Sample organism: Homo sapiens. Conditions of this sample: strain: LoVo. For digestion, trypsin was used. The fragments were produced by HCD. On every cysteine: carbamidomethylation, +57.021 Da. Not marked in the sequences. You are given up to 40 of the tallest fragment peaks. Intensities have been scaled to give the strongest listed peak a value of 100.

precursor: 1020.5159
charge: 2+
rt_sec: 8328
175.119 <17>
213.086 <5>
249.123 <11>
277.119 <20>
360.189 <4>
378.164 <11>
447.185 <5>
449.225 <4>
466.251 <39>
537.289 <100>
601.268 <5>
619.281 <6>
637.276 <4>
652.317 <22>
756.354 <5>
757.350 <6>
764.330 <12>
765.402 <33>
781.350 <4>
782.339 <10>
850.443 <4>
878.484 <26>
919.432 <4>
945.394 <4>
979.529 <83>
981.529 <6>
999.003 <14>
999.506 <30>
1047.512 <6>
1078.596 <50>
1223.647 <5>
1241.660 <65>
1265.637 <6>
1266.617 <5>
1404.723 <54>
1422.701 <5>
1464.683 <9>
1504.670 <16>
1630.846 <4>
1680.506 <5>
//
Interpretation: [Carbamyl]-FETSKYYVTIIDAPGHR (0.80); alternatively FETSK[Carbamyl]YYVTIIDAPGHR (0.20)
Same sequence; the site is what is uncertain.
Ions assigned, taking the likeliest candidate: 537.289 y5+ | 979.529 y9+ | 1241.660 y11+ | 1404.723 y12+ | 1078.596 y10+ | 466.251 y4+ | 765.402 y7+ | 878.484 y8+ | 652.317 y6+ | 175.119 y1+ | 782.339 b6-NH3+ | 1223.647 y11-H2O+ | 945.394 b7-NH3+ | 449.225 y4-NH3+ | 781.350 b6-H2O+